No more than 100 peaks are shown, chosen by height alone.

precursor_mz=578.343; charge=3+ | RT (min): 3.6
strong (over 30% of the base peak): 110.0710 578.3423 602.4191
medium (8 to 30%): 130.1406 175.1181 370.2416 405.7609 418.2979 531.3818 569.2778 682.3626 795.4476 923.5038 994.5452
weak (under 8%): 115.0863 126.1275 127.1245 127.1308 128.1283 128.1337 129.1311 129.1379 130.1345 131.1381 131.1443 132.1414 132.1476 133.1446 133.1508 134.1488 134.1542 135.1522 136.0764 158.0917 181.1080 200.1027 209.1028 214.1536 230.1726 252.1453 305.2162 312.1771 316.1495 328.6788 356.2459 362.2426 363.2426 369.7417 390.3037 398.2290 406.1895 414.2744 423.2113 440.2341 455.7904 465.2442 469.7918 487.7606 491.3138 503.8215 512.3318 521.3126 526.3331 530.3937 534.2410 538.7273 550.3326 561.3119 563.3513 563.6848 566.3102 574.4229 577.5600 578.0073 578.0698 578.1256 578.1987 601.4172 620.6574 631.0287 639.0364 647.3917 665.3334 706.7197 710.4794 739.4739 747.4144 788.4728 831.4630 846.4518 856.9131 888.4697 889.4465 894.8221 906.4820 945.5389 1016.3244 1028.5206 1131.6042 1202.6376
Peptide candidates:
* [+304.2071]-IIAHAQLLEQHR (secure, 99%)
Modifications: a TMTpro tag on the N-terminus | Elemental formula: C71[13C]7H130N22[15N]2O20 | Calculated monoisotopic mass: 1732.0069 Da | Intensity explained: 81% | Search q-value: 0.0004 | Protein: Multifunctional protein CAD (CAD, P27708) | Location: 843-854 | Taxon: Homo sapiens | Measured neutral mass: 1732.007 Da | Order not shown by the fragments: none
Marked peaks:
m/z 110.0710: imm(H)
m/z 126.1275: tag reporter
m/z 127.1245: tag reporter
m/z 127.1308: tag reporter
m/z 128.1283: tag reporter
m/z 128.1337: tag reporter
m/z 129.1311: tag reporter
m/z 129.1379: tag reporter
m/z 130.1345: tag reporter
m/z 130.1406: tag reporter
m/z 131.1381: tag reporter
m/z 131.1443: tag reporter
m/z 132.1414: tag reporter
m/z 132.1476: tag reporter
m/z 133.1446: tag reporter
m/z 133.1508: tag reporter
m/z 134.1488: tag reporter
m/z 134.1542: tag reporter
m/z 135.1522: tag reporter
m/z 158.0917: y1-NH3
m/z 175.1181: y1
m/z 181.1080: internal AH-CO
m/z 200.1027: internal AQ
m/z 209.1028: internal AH
m/z 305.2162: tag ion
m/z 312.1771: y2
m/z 370.2416: b4(2+)
m/z 390.3037: a1
m/z 398.2290: y6(2+)
m/z 405.7609: b5(2+)
m/z 418.2979: b1
m/z 423.2113: y3-NH3
m/z 440.2341: y3
m/z 469.7918: b6(2+)
m/z 526.3331: b7(2+)
m/z 531.3818: b2
m/z 566.3102: y9(2+)
m/z 569.2778: y4
m/z 574.4229: a3
m/z 578.3423: precursor(3+)
m/z 602.4191: b3
m/z 647.3917: b9(2+)
m/z 665.3334: y5-NH3
m/z 682.3626: y5
m/z 739.4739: b4
m/z 795.4476: y6
m/z 906.4820: y7-NH3
m/z 923.5038: y7
m/z 994.5452: y8
m/z 1131.6042: y9
m/z 1202.6376: y10

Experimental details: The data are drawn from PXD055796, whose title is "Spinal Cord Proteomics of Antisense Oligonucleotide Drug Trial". Sampled organism(s): Homo sapiens. The sample: run type: fraction series; material: spinal cord tissue; extract: high-pH reversed-phase peptide fraction; fraction: 05. The digest was prepared with trypsin. These are HCD spectra acquired on Orbitrap Astral.